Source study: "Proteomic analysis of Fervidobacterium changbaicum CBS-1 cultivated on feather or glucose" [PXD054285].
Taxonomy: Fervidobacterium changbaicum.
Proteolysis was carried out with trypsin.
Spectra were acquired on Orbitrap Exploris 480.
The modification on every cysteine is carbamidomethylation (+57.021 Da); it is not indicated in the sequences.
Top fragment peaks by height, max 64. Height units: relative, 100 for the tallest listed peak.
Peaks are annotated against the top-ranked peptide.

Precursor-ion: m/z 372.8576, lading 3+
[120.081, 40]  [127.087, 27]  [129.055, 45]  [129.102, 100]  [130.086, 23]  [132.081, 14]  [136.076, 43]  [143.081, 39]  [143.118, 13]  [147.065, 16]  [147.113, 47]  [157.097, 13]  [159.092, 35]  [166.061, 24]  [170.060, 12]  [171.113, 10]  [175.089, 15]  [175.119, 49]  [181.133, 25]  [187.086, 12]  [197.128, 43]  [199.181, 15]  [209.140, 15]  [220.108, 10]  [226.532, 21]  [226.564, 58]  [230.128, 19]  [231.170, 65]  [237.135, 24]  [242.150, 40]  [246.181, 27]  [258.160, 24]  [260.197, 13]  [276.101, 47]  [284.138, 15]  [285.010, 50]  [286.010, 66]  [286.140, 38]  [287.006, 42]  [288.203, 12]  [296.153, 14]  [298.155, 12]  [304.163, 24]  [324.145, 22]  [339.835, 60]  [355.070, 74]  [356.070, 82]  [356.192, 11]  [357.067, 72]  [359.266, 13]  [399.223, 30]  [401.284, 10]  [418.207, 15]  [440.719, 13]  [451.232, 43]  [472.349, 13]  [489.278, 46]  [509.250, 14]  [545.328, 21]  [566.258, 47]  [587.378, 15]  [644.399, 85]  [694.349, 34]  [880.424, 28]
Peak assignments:
- imm F, 120.081
- imm W, 159.092
- y1, 175.119
- a2, 209.140
- b2, 237.135
- y2, 304.163
- y7 3+, 339.835
- y6 2+, 440.719
- y3, 451.232
- y7 2+, 509.250
- y4, 566.258
- y5, 694.349
- y6, 880.424
Plausible peptides:
* VHWKDFER 99%
Modified residues: none
Molecular formula: C52H73N15O13
Calculated monoisotopic mass: 1115.5512 Da
Precursor error: -0.2 ppm
Cleavages seen: 7 of 7
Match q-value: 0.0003
Protein match: Diguanylate cyclase (CBS1_03215, A0ABX5QQU9)
Protein's organism: Fervidobacterium changbaicum
Measured neutral mass: 1115.551 Da
Cleavage: one end was not made by the enzyme